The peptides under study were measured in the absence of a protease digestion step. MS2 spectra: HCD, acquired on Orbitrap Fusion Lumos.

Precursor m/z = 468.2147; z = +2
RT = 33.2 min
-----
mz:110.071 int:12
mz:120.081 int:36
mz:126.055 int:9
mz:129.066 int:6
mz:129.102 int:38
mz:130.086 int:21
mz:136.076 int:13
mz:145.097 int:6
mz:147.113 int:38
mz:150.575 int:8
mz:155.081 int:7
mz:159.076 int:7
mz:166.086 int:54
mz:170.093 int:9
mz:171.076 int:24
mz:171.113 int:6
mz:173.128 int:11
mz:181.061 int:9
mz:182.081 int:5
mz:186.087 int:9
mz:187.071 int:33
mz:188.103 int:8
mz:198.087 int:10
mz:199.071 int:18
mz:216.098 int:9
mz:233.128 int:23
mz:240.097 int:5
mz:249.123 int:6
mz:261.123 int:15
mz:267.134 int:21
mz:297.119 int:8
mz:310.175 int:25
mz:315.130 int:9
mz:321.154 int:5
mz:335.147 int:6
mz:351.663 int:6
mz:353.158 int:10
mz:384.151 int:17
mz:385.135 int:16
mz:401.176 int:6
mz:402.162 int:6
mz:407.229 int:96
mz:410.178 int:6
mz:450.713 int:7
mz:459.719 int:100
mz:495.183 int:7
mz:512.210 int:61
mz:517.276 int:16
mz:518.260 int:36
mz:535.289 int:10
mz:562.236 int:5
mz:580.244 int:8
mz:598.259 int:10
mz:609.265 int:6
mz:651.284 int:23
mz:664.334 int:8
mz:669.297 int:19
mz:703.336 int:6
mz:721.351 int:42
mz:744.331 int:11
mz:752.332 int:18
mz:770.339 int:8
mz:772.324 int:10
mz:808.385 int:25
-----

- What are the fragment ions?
  166.09 y1
267.13 y2
216.10 b2
353.16 b3
410.18 b4
598.26 b6
669.30 b7
335.15 b7^2+
770.34 b8
249.12 y2-H2O
351.66 y7-H2O^2+
198.09 b2-H2O
199.07 b2-NH3
580.24 b6-H2O
651.28 b7-H2O
752.33 b8-H2O
188.10 a2
110.07 imm. H
120.08 imm. F

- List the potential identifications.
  {"SQHGSTATF": 0.99}